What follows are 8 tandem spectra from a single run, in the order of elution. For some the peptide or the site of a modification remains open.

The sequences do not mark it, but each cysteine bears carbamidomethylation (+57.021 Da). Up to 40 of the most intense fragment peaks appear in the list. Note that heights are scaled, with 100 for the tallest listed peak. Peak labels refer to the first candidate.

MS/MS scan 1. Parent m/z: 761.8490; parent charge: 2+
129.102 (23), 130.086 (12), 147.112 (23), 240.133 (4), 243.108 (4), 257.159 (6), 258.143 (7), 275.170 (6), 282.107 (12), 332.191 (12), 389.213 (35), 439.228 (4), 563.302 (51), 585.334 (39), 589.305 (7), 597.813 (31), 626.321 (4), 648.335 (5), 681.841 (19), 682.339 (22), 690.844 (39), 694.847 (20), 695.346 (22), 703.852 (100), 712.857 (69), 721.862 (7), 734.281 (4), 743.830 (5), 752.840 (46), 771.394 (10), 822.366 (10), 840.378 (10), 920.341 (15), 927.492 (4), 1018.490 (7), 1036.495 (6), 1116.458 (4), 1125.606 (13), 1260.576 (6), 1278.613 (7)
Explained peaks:
ion	m/z
y1-H2O	129.102
y1-NH3	130.086
y1	147.112
int. GGQ	243.108
y2-H2O	257.159
y2-NH3	258.143
y2	275.170
y3	332.191
y4	389.213
int. PVGGQ	439.228
y11(2+)	563.302
y6	585.334
y12-H3PO4(2+)	597.813
y13-H3PO4(2+)	648.335
parent-H3PO4(2+)	712.857
b6-H2O	734.281
parent-H2O(2+)	752.840
y8	771.394
b8-H3PO4	840.378
b8-H2O	920.341
y9	927.492
b10-H3PO4	1036.495
b10-H2O	1116.458
y11	1125.606
b13-H3PO4	1278.613
Plausible peptides:
  ETS(ph)PTRGEPVGGQK - 98%
Modifications: phosphorylation on S3
Formula: C59H100N19O26P

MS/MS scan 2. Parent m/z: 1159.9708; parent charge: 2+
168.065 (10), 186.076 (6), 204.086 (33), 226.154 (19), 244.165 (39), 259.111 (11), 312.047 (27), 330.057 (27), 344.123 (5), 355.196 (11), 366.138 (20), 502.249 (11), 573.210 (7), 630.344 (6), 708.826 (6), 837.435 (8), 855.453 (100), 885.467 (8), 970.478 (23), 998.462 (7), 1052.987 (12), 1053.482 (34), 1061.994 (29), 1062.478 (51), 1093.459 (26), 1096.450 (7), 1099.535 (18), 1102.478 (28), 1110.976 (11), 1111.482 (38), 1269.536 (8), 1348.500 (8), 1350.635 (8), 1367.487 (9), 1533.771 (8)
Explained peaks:
ion	m/z
y2-H2O	226.154
y2	244.165
y3-H2O	355.196
y4	502.249
b6-NH3	573.210
y5	630.344
y8	855.453
y9	970.478
parent-H3PO4(2+)	1110.976
Plausible peptides:
  ATTDNSPS(ph)S(ph)KAEDGPAKEEPK - 35%
  ATTDNS(ph)PSS(ph)KAEDGPAKEEPK - 15%
  ATTDNS(ph)PS(ph)SKAEDGPAKEEPK - 5%
  ATT(ph)DNS(ph)PSSKAEDGPAKEEPK - 5%

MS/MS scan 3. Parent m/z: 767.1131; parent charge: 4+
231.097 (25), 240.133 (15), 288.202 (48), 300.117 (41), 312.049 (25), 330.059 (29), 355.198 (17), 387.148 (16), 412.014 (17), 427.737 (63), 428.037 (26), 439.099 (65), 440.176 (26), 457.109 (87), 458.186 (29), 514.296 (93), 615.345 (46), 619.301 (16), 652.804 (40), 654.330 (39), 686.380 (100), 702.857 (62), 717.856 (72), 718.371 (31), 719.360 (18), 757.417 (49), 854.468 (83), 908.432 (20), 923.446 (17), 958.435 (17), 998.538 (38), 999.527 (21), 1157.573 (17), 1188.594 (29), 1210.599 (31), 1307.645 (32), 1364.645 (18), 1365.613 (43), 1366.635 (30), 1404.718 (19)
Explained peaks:
ion	m/z
int. PAA	240.133
y2	288.202
int. PSD	300.117
int. PEK	355.198
int. PSDS	387.148
y8(2+)	427.737
int. PSDSA	458.186
y4	514.296
y5	615.345
y13(2+)	654.330
y6	686.380
y14(2+)	702.857
y7	757.417
y8	854.468
y12	1210.599
y13	1307.645
y14	1404.718
Plausible peptides:
  AQPSDSAPEKGNKS(ph)PSPPPDGSPAATPEIR - 40%
  AQPSDSAPEKGNKSPS(ph)PPPDGSPAATPEIR - 20%
  AQPSDS(ph)APEKGNKSPSPPPDGSPAATPEIR - 15%
  AQPS(ph)DSAPEKGNKSPSPPPDGSPAATPEIR - 10%

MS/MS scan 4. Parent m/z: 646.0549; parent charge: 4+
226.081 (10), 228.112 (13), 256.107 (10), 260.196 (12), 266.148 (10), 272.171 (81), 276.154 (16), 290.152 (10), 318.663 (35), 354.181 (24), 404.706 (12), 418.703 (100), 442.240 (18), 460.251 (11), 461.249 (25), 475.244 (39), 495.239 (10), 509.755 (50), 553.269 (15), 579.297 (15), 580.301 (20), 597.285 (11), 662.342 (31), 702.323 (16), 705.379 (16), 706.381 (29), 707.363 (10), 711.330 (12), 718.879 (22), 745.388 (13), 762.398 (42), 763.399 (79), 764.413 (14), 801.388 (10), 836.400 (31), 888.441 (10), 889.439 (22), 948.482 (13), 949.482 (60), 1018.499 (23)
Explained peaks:
ion	m/z
y2	272.171
b5(2+)	290.152
b6(2+)	318.663
b7(2+)	354.181
b8(2+)	418.703
b4	442.240
b9(2+)	475.244
b5	579.297
b7	707.363
y13-H3PO4(2+)	711.330
b8	836.400
b9	949.482
Plausible peptides:
  ARVDHGAEIITQS(ph)PSRSSVAS(ph)PR - 25%
  ARVDHGAEIITQSPS(ph)RSSVAS(ph)PR - 20%
  ARVDHGAEIITQSPSRSS(ph)VAS(ph)PR - 20%
  ARVDHGAEIITQSPSRS(ph)SVAS(ph)PR - 15%

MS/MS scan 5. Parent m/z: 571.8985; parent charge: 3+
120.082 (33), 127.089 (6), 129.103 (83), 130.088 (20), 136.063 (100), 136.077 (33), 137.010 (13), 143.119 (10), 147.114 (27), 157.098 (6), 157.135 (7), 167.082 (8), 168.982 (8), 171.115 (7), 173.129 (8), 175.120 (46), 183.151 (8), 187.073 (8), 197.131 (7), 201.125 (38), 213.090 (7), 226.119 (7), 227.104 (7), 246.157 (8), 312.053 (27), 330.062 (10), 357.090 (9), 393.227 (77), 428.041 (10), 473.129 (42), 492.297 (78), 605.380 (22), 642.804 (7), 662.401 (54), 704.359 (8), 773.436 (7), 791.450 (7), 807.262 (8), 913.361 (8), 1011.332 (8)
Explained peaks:
ion	m/z
immonium F	120.082
y1	175.120
b2-H2O	226.119
b2-NH3	227.104
y2	246.157
y3	393.227
y4	492.297
y5	605.380
y6	662.401
y7-H2O	773.436
y7	791.450
b9-H3PO4	1011.332
Plausible peptides:
  DKS(ph)DS(ph)ETEGLVFAR - 50%
  DKSDS(ph)ET(ph)EGLVFAR - 25%
  DKS(ph)DSET(ph)EGLVFAR - 20%

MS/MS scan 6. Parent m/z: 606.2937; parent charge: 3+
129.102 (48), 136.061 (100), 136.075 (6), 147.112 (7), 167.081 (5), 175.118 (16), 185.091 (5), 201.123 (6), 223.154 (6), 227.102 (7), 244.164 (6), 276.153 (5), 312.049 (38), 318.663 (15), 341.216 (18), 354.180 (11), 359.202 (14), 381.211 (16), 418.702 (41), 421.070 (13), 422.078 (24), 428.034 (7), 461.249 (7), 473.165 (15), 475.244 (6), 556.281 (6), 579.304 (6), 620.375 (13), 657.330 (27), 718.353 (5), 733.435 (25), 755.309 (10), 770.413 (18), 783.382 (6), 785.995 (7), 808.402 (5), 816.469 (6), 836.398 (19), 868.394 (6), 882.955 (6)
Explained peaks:
ion	m/z
y1	175.118
b6(2+)	318.663
b7(2+)	354.180
y3	359.202
b8(2+)	418.702
b9(2+)	475.244
y5-H3PO4	556.281
y6-H3PO4	657.330
y6	755.309
y7-H3PO4	770.413
a8	808.402
b8	836.398
y7	868.394
Plausible peptides:
  ARVDHGAEIITQS(ph)PSR - 95%
Modifications: phosphorylation on S13
Formula: C72H122N25O28P

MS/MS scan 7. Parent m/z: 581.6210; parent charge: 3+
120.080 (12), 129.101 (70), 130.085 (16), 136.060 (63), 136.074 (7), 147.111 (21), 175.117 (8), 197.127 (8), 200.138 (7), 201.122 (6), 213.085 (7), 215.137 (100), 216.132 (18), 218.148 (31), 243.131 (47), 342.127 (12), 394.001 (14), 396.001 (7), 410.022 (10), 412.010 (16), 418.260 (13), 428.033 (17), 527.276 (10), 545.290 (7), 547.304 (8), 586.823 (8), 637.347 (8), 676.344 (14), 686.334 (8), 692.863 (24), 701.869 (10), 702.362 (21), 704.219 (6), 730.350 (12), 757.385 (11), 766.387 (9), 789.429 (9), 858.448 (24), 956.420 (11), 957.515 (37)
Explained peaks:
ion	m/z
y1-H2O	129.101
y1-NH3	130.085
y1	147.111
y2-H2O	200.138
y2-NH3	201.122
a2	215.137
int. SK	216.132
y2	218.148
b2	243.131
y4	418.260
y5	547.304
y11-H3PO4(2+)	586.823
y12-H3PO4(2+)	637.347
y6	676.344
y12(2+)	686.334
y13-H3PO4(2+)	701.869
y14-H3PO4(2+)	766.387
y7	789.429
y8-H3PO4	858.448
y8	956.420
y9-H3PO4	957.515
Plausible peptides:
  LEETSKVS(ph)IEETVAK - 99%
Modifications: phosphorylation on S8
Formula: C71H124N17O31P

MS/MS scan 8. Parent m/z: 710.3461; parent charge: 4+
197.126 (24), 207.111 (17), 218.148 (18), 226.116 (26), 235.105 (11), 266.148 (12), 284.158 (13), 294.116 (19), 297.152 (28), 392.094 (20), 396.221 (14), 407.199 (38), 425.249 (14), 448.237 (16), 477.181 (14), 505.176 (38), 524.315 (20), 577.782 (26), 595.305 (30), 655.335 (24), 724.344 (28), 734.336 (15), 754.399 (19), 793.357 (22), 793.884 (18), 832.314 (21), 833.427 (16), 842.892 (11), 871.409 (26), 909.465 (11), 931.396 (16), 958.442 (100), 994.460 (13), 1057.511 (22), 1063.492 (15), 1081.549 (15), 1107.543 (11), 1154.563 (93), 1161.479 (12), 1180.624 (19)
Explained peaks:
ion	m/z
int. VP	197.126
int. SF-CO	207.111
y2	218.148
int. PQ	226.116
int. SF	235.105
int. PVS-H2O	266.148
int. PVS	284.158
b3-H3PO4	294.116
int. PQA	297.152
b3	392.094
int. PQAV	396.221
b4-H3PO4	407.199
int. KPQA	425.249
y4	448.237
a4	477.181
b4	505.176
y10(2+)	577.782
y5	595.305
y6	724.344
b7-H3PO4	734.336
b14(2+)	793.357
b7	832.314
b15(2+)	842.892
y7	871.409
y8	958.442
y9	1057.511
b10-H3PO4	1063.492
y10	1154.563
b10	1161.479
Plausible peptides:
  SS(ph)HLPTEVTEKPQAVPVSFEFTEAK - 55%
  S(ph)SHLPTEVTEKPQAVPVSFEFTEAK - 40%

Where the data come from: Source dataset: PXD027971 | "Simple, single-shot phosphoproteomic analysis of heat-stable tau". Species listed for the study: Macaca mulatta and Rattus norvegicus. enzyme=trypsin. Tandem mass spectra were obtained on Q Exactive.